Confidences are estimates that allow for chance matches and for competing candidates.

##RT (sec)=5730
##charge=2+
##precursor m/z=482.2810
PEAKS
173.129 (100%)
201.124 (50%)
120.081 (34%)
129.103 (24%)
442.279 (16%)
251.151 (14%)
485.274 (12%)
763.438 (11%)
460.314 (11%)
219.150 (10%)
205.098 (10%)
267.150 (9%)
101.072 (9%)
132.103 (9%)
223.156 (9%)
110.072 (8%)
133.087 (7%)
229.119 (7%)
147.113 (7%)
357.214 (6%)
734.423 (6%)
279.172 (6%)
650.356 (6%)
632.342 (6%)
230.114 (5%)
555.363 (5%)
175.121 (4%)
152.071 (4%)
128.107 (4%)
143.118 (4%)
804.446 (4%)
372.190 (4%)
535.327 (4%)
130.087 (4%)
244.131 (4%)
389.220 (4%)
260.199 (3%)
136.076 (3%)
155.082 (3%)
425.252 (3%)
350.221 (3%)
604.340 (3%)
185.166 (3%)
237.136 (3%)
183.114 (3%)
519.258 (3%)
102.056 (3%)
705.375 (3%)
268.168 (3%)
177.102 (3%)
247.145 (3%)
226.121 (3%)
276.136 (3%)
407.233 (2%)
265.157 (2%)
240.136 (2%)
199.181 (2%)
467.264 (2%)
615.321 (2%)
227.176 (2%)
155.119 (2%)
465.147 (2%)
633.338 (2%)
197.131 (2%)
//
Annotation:
y1: 132.103
y2: 279.172
y3: 407.233
y4: 535.327
y4++: 268.168
y5: 650.356
y6: 763.438
b2: 201.124
y3-H2O: 389.220
y5-H2O: 632.342
b2-H2O: 183.114
a2: 173.129
int ID: 229.119
int DK: 244.131
int QF: 276.136
int IDK: 357.214
int DKQ: 372.190
int IDKQ: 485.274
int DKQF: 519.258
imm(Q): 101.072
imm(F): 120.081
Proposed peptides:
- TVIDKQFL, high, 99%
Modified residues: none | Molecular formula: C45H74N10O13 | Monoisotopic mass: 962.5437 Da | Precursor error: +3.9 ppm | Explained intensity: 56% | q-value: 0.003 | Observed mass: 962.547 Da | Cleavage: one end was not made by the enzyme | Stretches of unproven order: T1-V2

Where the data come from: Origin (species): Marchantia polymorpha. Proteolysis was carried out with trypsin. Spectra were acquired by HCD fragmentation; the instrument was Q Exactive.